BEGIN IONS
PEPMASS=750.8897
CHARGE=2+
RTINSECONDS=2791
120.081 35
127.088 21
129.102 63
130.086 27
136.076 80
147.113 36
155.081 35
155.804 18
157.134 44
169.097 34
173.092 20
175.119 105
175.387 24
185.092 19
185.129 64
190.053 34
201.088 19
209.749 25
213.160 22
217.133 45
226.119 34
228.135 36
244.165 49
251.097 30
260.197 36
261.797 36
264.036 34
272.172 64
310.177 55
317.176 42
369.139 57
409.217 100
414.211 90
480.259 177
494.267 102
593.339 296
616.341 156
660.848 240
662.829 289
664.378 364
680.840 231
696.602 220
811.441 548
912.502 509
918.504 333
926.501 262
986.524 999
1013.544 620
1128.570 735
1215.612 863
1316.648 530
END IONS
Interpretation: LATSDTTFALAYAR (prob. 99%)
PTMs: none; Chemical formula: C67H105N17O22; Calculated mass: 1499.7620 Da; Share of listed intensity explained: 58%; Source protein: Uncharacterized protein (CHLRE_05g241950v5, A8I528); Measured neutral mass: 1499.765 Da
Labelled peaks:
175.12  y1
409.22  y3
480.26  y4
593.34  y5
664.38  y6
811.44  y7
912.50  y8
1013.54  y9
1128.57  y10
1215.61  y11
1316.65  y12
185.13  b2
157.13  a2
155.08  int(AT-H2O)
173.09  int(AT)
120.08  immonium F
136.08  immonium Y

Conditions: Sample origin: Chlamydomonas reinhardtii. Recorded for this sample: material: cells, membrane-enriched pellet; treatment: UV-B; time: 16 h; medium: High Salt Medium. The protease here was trypsin. Instrument of acquisition: Q Exactive HF.